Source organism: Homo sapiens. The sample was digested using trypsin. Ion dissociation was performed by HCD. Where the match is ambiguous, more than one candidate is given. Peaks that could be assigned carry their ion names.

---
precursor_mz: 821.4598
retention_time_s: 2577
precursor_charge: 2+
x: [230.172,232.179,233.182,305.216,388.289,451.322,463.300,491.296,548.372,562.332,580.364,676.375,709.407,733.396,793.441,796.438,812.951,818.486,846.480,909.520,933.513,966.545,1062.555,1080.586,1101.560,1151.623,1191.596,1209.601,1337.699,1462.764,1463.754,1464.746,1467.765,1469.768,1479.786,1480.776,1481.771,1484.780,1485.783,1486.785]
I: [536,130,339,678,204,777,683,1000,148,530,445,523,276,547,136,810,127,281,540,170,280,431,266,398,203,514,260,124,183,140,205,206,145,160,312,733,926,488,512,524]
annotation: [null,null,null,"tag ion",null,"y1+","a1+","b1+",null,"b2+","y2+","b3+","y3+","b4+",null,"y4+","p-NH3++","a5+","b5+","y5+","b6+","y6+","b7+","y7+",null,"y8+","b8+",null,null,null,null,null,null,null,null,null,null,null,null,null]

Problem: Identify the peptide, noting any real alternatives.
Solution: {"[+304.2071]-WANGLSEEK[+304.2071]": 0.99}